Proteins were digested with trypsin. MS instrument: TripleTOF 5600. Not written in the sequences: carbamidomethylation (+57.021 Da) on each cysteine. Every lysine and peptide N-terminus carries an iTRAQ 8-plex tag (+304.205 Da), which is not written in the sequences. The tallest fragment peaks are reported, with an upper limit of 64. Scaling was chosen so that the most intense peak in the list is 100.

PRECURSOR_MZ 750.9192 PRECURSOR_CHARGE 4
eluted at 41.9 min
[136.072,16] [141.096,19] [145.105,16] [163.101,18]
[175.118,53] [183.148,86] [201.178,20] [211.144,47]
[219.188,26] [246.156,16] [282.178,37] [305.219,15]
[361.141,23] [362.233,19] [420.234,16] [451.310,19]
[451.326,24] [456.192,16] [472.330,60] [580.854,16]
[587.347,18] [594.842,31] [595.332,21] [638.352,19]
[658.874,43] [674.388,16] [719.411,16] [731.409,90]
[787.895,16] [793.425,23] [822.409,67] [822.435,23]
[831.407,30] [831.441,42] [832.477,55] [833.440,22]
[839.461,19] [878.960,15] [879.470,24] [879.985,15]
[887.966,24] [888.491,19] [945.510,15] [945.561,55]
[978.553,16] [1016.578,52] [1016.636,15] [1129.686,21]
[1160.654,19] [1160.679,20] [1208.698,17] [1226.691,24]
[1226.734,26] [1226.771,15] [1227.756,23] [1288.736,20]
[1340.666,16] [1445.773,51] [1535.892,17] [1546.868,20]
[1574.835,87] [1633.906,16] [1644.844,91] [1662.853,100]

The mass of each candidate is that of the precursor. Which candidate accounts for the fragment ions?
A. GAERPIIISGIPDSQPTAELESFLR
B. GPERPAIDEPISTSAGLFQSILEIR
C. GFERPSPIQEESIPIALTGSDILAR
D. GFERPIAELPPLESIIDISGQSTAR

C, i.e. GFERPSPIQEESIPIALTGSDILAR.

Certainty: 99%
Ion assignments: 175.118 y1; 183.148 int PI-CO; 211.144 int PI; 246.156 y2; 362.233 b1; 472.330 y4; 587.347 y5; 594.842 b8²⁺; 638.352 b3; 658.874 b9²⁺; 674.388 y6; 731.409 y7; 787.895 b11²⁺; 822.409 b12-H2O²⁺; 831.441 b12²⁺; 878.960 b13-H2O²⁺; 879.470 b13-NH3²⁺; 887.966 b13²⁺; 1016.578 y10; 1208.698 y12-H2O; 1226.691 y12; 1445.773 b10; 1574.835 b11; 1644.844 b12-NH3